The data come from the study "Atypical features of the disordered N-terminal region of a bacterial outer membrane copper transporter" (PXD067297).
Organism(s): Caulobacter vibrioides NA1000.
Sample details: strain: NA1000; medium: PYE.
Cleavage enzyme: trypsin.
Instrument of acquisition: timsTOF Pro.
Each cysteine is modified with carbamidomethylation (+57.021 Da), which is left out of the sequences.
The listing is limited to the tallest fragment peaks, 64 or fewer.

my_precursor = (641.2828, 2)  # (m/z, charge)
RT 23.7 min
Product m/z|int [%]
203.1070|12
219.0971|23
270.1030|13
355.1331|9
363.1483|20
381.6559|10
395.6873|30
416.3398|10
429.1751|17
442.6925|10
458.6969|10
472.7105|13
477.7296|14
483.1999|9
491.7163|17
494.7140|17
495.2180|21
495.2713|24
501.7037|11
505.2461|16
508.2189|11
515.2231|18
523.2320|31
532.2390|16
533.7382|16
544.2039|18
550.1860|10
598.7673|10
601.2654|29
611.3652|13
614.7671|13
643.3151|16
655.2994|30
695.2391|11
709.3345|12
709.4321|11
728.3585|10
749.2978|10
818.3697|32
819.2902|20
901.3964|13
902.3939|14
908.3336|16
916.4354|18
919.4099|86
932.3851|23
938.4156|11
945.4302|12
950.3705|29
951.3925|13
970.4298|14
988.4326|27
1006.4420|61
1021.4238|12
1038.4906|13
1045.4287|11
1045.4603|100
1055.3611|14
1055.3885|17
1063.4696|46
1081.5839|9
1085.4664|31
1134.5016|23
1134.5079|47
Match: ILMHCYTSGAE, very strong
Chemical formula: C54H84N14O18S2; Theoretical neutral mass: 1280.5529 Da; Precursor mass error: -1.5 ppm; Bonds covered: 8 of 10; Species: Caulobacter vibrioides; Stretches of unproven order: M3-H4
Peak identities: 1045.4603 = b9-H2O; 919.4099 = b7; 1006.4420 = b8; 1134.5079 = b10; 1063.4696 = b9; 818.3697 = b6; 523.2320 = b9-H2O(2+); 655.2994 = b5; 988.4326 = b8-H2O; 495.2713 = b4; 219.0971 = y2; 363.1483 = y4; 1055.3885 = y9; 494.7140 = b8-H2O(2+); 532.2390 = b9(2+); 902.3939 = b7-H2O M+1; 901.3964 = b7-H2O